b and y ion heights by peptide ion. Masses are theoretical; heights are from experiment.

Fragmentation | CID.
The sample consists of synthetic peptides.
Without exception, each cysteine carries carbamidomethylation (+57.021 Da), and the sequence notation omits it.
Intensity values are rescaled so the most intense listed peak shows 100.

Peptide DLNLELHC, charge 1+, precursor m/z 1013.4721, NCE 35
mass=316.107;height=16 y2
mass=343.161;height=2 b3
mass=429.191;height=17 y3
mass=456.245;height=3 b4
mass=558.234;height=7 y4
mass=585.288;height=12 b5
mass=671.318;height=7 y5
mass=698.372;height=19 b6
mass=785.361;height=10 y6
mass=835.431;height=100 b7
mass=898.445;height=28 y7

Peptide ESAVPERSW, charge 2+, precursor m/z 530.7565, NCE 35
mass=205.097;height=100 y1
mass=217.082;height=14 b2
mass=288.119;height=2 b3
mass=292.129;height=50 y2
mass=385.196;height=5 b7^2
mass=387.187;height=5 b4
mass=422.719;height=5 y7^2
mass=428.712;height=20 b8^2
mass=448.230;height=16 y3
mass=466.235;height=60 y8^2
mass=484.240;height=5 b5
mass=577.273;height=4 y4
mass=613.283;height=6 b6
mass=674.326;height=4 y5
mass=769.384;height=32 b7
mass=844.431;height=1 y7
mass=856.416;height=96 b8
mass=931.463;height=2 y8

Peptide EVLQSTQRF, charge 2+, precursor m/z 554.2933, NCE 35
mass=166.086;height=5 y1
mass=229.118;height=13 b2
mass=322.187;height=25 y2
mass=342.202;height=9 b3
mass=383.696;height=13 y6^2
mass=440.238;height=51 y7^2
mass=450.246;height=21 y3
mass=470.261;height=11 b4
mass=471.754;height=55 b8^2
mass=489.772;height=2 y8^2
mass=638.326;height=100 y5
mass=658.341;height=3 b6
mass=766.384;height=39 y6
mass=786.399;height=4 b7
mass=879.468;height=26 y7
mass=942.500;height=5 b8

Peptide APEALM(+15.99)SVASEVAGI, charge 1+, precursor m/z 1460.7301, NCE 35
mass=482.261;height=4 b5
mass=629.296;height=13 b6
mass=716.328;height=5 b7
mass=745.409;height=4 y8
mass=815.397;height=31 b8
mass=886.434;height=29 b9
mass=973.466;height=5 b10
mass=979.477;height=3 y10
mass=1092.561;height=1 y11
mass=1102.509;height=61 b11
mass=1201.577;height=100 b12
mass=1272.614;height=97 b13
mass=1329.635;height=32 b14
mass=1389.693;height=3 y14

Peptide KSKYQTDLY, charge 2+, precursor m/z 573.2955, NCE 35
mass=182.081;height=11 y1
mass=216.134;height=6 b2
mass=295.165;height=30 y2
mass=344.229;height=8 b3
mass=368.703;height=3 b6^2
mass=410.192;height=2 y3
mass=426.217;height=24 b7^2
mass=465.732;height=46 y7^2
mass=482.759;height=100 b8^2
mass=507.293;height=12 b4
mass=511.240;height=5 y4
mass=635.351;height=20 b5
mass=639.298;height=4 y5
mass=736.399;height=16 b6
mass=802.362;height=6 y6
mass=851.426;height=51 b7
mass=930.457;height=7 y7
mass=964.510;height=29 b8
mass=1017.489;height=37 y8

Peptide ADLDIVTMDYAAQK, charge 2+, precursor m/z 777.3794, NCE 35
mass=275.171;height=3 y2
mass=300.155;height=3 b3
mass=346.208;height=13 y3
mass=413.692;height=2 y7^2
mass=415.182;height=13 b4
mass=417.246;height=11 y4
mass=528.266;height=40 b5
mass=580.309;height=13 y5
mass=627.335;height=46 b6
mass=684.347;height=7 y12^2
mass=695.336;height=37 y6
mass=728.383;height=21 b7
mass=741.861;height=1 y13^2
mass=826.376;height=36 y7
mass=859.423;height=20 b8
mass=927.424;height=100 y8
mass=974.450;height=9 b9
mass=1026.492;height=90 y9
mass=1137.513;height=13 b10
mass=1139.577;height=11 y10
mass=1208.550;height=16 b11
mass=1254.604;height=7 y11
mass=1279.588;height=9 b12
mass=1407.646;height=11 b13

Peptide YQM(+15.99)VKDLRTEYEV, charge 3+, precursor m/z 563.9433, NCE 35
mass=525.774;height=31 b8^2
mass=640.819;height=5 b10^2
mass=699.850;height=3 y11^2
mass=722.350;height=15 b11^2
mass=786.872;height=100 b12^2
mass=796.384;height=1 y6

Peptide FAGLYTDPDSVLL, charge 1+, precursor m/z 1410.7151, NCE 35
mass=552.282;height=2 b5
mass=643.366;height=21 y6
mass=758.393;height=4 y7
mass=768.356;height=13 b7
mass=859.441;height=4 y8
mass=865.409;height=1 b8
mass=980.436;height=8 b9
mass=1022.504;height=8 y9
mass=1067.468;height=8 b10
mass=1135.588;height=2 y10
mass=1166.536;height=100 b11
mass=1192.610;height=8 y11
mass=1263.647;height=1 y12
mass=1279.620;height=69 b12

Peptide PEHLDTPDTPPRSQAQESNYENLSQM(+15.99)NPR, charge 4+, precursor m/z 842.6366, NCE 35
mass=272.172;height=9 y2
mass=331.158;height=3 y5^2
mass=374.674;height=5 y6^2
mass=386.215;height=10 y3
mass=431.216;height=3 y7^2
mass=453.204;height=1 b8^2
mass=477.246;height=2 b4
mass=488.237;height=7 y8^2
mass=533.250;height=16 y4
mass=552.759;height=3 y9^2
mass=590.952;height=2 b16^3
mass=592.273;height=5 b5
mass=634.290;height=10 y10^2
mass=661.309;height=22 y5
mass=662.977;height=5 b18^3
mass=678.831;height=1 b12^2
mass=691.312;height=3 y11^2
mass=693.320;height=4 b6
mass=700.991;height=6 b19^3
mass=722.347;height=1 b13^2
mass=734.828;height=2 y12^2
mass=748.341;height=54 y6
mass=755.682;height=44 y19^3
mass=786.376;height=5 b14^2
mass=788.033;height=1 y20^3
mass=798.359;height=39 b21^3
mass=799.349;height=13 y13^2
mass=821.895;height=22 b15^2
mass=860.058;height=2 y22^3
mass=861.425;height=7 y7
mass=863.378;height=2 y14^2
mass=874.069;height=100 b23^3
mass=885.924;height=13 b16^2
mass=892.409;height=4 y23^3
mass=903.079;height=22 b24^3
mass=905.400;height=10 b8
mass=926.091;height=3 y24^3
mass=945.765;height=21 b25^3
mass=950.445;height=16 b17^2
mass=962.926;height=2 y16^2
mass=964.434;height=3 y25^3
mass=975.468;height=15 y8
mass=993.961;height=7 b18^2
mass=994.777;height=25 b26^3
mass=1006.448;height=2 b9
mass=1032.792;height=74 b27^3
mass=1047.815;height=1 y27^3
mass=1050.983;height=21 b19^2
mass=1065.142;height=6 b28^3
mass=1084.493;height=1 y18^2
mass=1103.500;height=3 b10
mass=1104.510;height=8 y9
mass=1133.019;height=11 y19^2
mass=1197.036;height=16 b21^2
mass=1200.553;height=2 b11
mass=1254.057;height=14 b22^2
mass=1267.574;height=1 y10
mass=1310.599;height=7 b23^2
mass=1354.115;height=3 b24^2

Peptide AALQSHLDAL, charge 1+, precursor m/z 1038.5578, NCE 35
mass=568.309;height=10 y5
mass=608.315;height=15 b6
mass=655.341;height=11 y6
mass=721.399;height=52 b7
mass=783.400;height=5 y7
mass=836.426;height=56 b8
mass=896.484;height=7 y8
mass=907.463;height=100 b9